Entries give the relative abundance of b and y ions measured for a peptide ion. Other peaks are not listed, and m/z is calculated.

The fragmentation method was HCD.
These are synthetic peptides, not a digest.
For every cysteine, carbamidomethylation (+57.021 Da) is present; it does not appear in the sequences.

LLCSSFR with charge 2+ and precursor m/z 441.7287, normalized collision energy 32
175.119	70	y1
227.175	80	b2
322.187	30	y2
328.645	40	y5++
385.187	20	y6++
409.219	60	y3
496.251	270	y4
656.282	999	y5
769.366	190	y6

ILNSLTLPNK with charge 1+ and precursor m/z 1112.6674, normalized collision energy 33
147.113	30	y1
227.175	70	b2
261.156	120	y2
341.218	90	b3
358.208	999	y3
428.250	230	b4
471.293	370	y4
541.334	100	b5
572.340	210	y5
642.382	290	b6
755.466	110	b7
772.456	80	y7
886.499	70	y8

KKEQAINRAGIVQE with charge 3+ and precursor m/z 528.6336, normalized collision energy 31
129.102	40	b2++
148.060	260	y1
257.197	30	b2
276.119	100	y2
375.187	20	y3
484.785	20	b8++
520.304	20	b9++
548.815	160	b10++
585.336	20	b5
605.357	969	b11++
654.891	999	b12++
718.920	290	b13++
886.474	30	y8
1209.706	10	b11

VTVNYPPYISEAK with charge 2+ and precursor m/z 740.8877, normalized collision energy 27
201.123	130	b2
218.150	20	y2
414.235	90	b4
434.225	50	y4
452.742	80	y8++
534.274	20	y9++
547.309	20	y5
577.298	100	b5
710.372	10	y6
807.425	110	y7
904.477	999	y8
1067.541	140	y9
1181.584	160	y10
1263.626	20	b11
1280.652	50	y11

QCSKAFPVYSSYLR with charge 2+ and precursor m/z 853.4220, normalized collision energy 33
175.119	110	y1
288.203	10	y2
289.096	100	b2
451.266	10	y3
492.761	10	y8++
504.223	20	b4
538.298	30	y4
575.261	40	b5
625.330	70	y5
665.861	10	y11++
709.377	10	y12++
722.329	60	b6
788.394	90	y6
789.393	50	y13++
887.462	40	y7
984.515	999	y8
1131.583	420	y9
1202.620	330	y10
1330.715	60	y11
1417.747	150	y12

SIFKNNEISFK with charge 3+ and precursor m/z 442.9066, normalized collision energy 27
147.113	110	y1
201.123	180	b2
294.181	70	y2
381.213	200	y3
490.264	240	y8++
494.297	180	y4
563.798	999	y9++
590.330	10	b5
620.340	30	y10++
623.340	30	y5
704.373	20	b6
737.383	60	y6
833.415	70	b7
851.426	410	y7
979.521	20	y8

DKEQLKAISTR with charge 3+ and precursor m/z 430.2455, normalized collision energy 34
175.119	130	y1
238.645	20	y4++
244.129	80	b2
276.167	50	y2
338.211	110	y6++
363.199	659	y3
373.172	60	b3
394.753	40	y7++
407.227	60	b7++
458.782	50	y8++
463.769	10	b8++
476.283	519	y4
501.230	80	b4
523.304	300	y9++
547.320	999	y5
587.351	40	y10++
614.314	70	b5
675.415	190	y6
742.409	20	b6
788.499	70	y7
813.446	10	b7
916.557	10	y8

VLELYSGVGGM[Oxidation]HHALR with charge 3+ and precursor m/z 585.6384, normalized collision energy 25
175.119	20	y1
213.160	340	b2
342.202	190	b3
359.240	20	y3
419.211	10	y7++
447.722	60	y8++
455.286	60	b4
496.299	20	y4
497.256	20	y9++
525.767	150	y10++
569.283	380	y11++
618.350	20	b5
633.358	10	y5
650.814	609	y12++
707.356	420	y13++
771.878	999	y14++
828.420	140	y15++
894.436	40	y8
1137.558	10	y11

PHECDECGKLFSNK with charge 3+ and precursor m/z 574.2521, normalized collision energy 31
147.113	245	y1
235.119	999	b2
261.156	113	y2
348.188	283	y3
364.162	94	b3
384.634	57	b6++
397.232	38	y7++
477.247	207	y8++
495.256	264	y4
541.769	189	y9++
557.208	94	b9++
599.282	38	y10++
608.340	415	y5
613.750	170	b10++
639.219	283	b5
679.297	377	y11++
687.284	113	b11++
730.800	132	b12++
736.435	57	y6
743.819	886	y12++
768.262	226	b6
787.822	38	b13++
793.457	245	y7
812.348	735	y13++
928.292	94	b7
953.487	113	y8
985.314	170	b8
1113.409	38	b9
1197.557	38	y10

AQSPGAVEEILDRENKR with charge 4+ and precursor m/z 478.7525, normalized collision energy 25
175.119	50	y1
200.103	270	b2
287.135	70	b3
348.537	20	y8+++
351.704	50	y5++
391.551	20	y9+++
409.217	60	y6++
434.565	40	y10+++
441.209	40	b5
465.759	240	y7++
467.588	90	y11+++
510.274	20	y13+++
512.246	260	b6
522.301	270	y8++
542.625	699	y14+++
571.636	999	y15+++
586.823	529	y9++
611.315	70	b7
651.344	749	y10++
700.878	150	y11++
736.397	40	y12++
740.357	10	b8
764.908	190	y13++
813.434	20	y14++
869.400	10	b9

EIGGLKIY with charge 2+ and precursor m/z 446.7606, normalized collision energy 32
182.081	999	y1
243.134	190	b2
268.676	60	y4++
295.165	170	y2
297.186	90	y5++
325.697	50	y6++
356.224	689	b7++
357.177	60	b4
382.239	20	y7++
423.260	679	y3
536.344	210	y4
593.366	100	y5
598.356	20	b6
650.387	889	y6
711.440	40	b7